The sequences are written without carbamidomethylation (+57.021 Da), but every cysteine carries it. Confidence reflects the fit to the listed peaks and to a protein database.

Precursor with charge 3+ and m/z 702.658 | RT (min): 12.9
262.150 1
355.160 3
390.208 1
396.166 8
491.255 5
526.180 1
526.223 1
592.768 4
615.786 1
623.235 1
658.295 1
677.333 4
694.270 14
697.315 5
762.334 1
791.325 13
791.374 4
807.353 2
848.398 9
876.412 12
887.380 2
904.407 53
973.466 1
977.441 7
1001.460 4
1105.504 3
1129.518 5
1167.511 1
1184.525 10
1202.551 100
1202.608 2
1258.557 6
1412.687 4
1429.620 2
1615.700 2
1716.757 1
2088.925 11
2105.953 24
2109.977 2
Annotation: 262.150 [y(2)]; 390.208 [y(3)]; 491.255 [y(4)]; 677.333 [y(5)]; 791.374 [y(6)]; 848.398 [y(7)]; 977.441 [y(8)]; 1105.504 [y(9)]; 1202.551 [y(10)]; 1412.687 [y(12)]; 526.180 [b(5)]; 623.235 [b(6)]; 694.270 [b(7)]; 791.325 [b(8)]; 396.166 [b(8)^2]; 904.407 [b(9)]; 1001.460 [b(10)]; 1129.518 [b(11)]; 1258.557 [b(12)]; 658.295 [b(13)^2]; 1429.620 [b(14)]; 1615.700 [b(15)]; 1716.757 [b(16)]; 592.768 [y(10)-H2O^2]; 887.380 [b(9)-NH3]; 876.412 [a(9)]; 973.466 [a(10)]; 2105.953 [parent]; 355.160 [PQE internal]; 526.223 [PQEGN internal]
Call: GCNHGPAPIPQEGNWTQSR - near certain
PTMs: only the fixed ones
Molecular formula: C88H132N30O29S
Monoisotopic mass: 2104.9497 Da
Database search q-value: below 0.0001
Organism: Akkermansia muciniphila
Neutral mass: 2104.952 Da
Order taken from the database: G1-G5, S18-R19

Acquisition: The sample was obtained from Akkermansia muciniphila ATCC BAA-835. Sample conditions: strain: ATCC BAA-835; treatment: monoculture; medium: BHI base medium; material: cell pellet; time: 24 h. Proteolysis: trypsin. Mass spectrometer: timsTOF Pro.